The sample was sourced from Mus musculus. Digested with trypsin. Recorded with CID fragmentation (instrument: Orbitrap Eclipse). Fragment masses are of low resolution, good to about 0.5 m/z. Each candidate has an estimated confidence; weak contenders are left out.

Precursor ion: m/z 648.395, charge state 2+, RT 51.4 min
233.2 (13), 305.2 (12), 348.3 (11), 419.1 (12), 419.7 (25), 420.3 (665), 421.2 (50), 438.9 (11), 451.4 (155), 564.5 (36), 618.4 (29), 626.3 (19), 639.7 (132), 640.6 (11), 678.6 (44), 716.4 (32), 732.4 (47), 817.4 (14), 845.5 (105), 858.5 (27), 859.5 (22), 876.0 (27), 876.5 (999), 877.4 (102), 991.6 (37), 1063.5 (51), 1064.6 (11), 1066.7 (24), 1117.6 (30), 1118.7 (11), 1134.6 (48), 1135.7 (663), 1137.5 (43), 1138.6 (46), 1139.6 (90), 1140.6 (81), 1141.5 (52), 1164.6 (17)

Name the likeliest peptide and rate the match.
[+304.2071]-DSGAPIK[+304.2071] (strong, 85%); alternatively other (very weak, 15%)

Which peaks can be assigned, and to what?
y1 +K[+304.2071] (451.4), y2 +I (564.5), y6 (876.5), b1 +[+304.2071]-D (420.3), b5 (732.4), b6 +I (845.5), y6-H2O (858.5), precursor-H2O++ (639.7), b1 13C (421.2), y6 13C (877.4)

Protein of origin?
ATP synthase F(1) complex catalytic subunit beta, mitochondrial (Atp5f1b, P56480), residues 127 to 133.

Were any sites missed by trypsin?
Count: 0.